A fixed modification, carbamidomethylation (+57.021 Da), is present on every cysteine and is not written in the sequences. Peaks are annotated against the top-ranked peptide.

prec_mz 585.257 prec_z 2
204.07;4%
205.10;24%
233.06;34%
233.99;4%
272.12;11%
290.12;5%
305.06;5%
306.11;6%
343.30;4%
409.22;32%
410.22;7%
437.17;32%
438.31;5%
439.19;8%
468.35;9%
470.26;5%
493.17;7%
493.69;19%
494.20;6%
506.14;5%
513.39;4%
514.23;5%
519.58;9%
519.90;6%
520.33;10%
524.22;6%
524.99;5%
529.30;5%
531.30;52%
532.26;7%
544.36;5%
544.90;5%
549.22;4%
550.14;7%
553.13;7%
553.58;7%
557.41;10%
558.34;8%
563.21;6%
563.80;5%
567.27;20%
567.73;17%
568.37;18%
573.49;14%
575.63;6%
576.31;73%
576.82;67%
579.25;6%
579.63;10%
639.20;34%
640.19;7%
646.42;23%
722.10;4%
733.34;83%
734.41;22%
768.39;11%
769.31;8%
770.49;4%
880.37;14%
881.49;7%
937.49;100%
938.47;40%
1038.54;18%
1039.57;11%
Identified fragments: [(204.07, "y2"), (305.06, "y3"), (531.30, "y5"), (646.42, "y6"), (733.34, "y7"), (880.37, "y8"), (937.49, "y9"), (1038.54, "y10"), (519.90, "y10^2"), (233.06, "b2"), (290.12, "b3"), (437.17, "b4"), (524.22, "b5"), (639.20, "b6"), (514.23, "y5-NH3"), (272.12, "b3-H2O"), (506.14, "b5-H2O"), (205.10, "a2"), (409.22, "a4"), (576.31, "precursor-H2O^2"), (438.31, "b4 13C"), (532.26, "y5 13C"), (640.19, "b6 13C"), (734.41, "y7 13C"), (881.49, "y8 13C"), (938.47, "y9 13C"), (1039.57, "y10 13C")]
Best candidate: MTGFSDPETGK
Conf.: high
Elemental formula: C49H76N12O19S; Matched intensity: 65%; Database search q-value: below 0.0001; Measured neutral mass: 1168.499 Da

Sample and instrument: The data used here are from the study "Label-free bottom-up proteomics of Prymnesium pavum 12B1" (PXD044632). Source organism: Prymnesium parvum. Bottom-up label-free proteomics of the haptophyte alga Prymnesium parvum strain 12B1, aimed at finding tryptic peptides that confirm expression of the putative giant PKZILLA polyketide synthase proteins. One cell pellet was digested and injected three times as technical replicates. Sample details: strain: 12B1; material: lyophilized cell pellet; extract: tryptic peptides (urea/SDS lysate). Peptides were generated by digestion with trypsin. MS/MS on Orbitrap Fusion, fragmentation by CID. The fragment scans are low resolution (about ±0.5 m/z).